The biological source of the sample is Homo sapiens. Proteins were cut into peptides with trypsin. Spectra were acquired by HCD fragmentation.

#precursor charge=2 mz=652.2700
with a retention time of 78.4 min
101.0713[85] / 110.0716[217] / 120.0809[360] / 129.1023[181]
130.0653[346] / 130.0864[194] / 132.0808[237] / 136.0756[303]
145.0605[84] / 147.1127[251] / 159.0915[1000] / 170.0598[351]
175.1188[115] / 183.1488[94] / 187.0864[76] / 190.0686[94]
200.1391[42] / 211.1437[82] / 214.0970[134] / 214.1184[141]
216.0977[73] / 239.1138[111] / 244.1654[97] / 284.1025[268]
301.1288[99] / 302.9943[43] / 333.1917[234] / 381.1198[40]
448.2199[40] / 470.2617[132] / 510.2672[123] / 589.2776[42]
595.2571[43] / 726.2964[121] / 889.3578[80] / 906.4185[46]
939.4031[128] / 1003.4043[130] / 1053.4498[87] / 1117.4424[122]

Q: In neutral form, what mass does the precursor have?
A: Take the m/z, subtract 1.00728, multiply what remains by 2, and you get 1302.525 Da.

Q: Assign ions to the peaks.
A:
129.1023,y1-H2O
130.0864,y1-NH3
136.0756,immonium Y
147.1127,y1
159.0915,immonium W
284.1025,b2-NH3
301.1288,b2
333.1917,y2
448.2199,y3
595.2571,y4
726.2964,y5
889.3578,y6
939.4031,y7-CH4SO
1003.4043,y7
1053.4498,y8-CH4SO
1117.4424,y8

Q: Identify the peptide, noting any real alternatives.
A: {"WNNYMM[Oxidation]DWK": "fairly confident, 85%"}

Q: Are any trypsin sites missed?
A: Zero missed sites.

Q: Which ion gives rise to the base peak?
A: The ion immonium W accounts for m/z 159.0915: the immonium ion of tryptophan.

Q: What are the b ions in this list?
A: b2.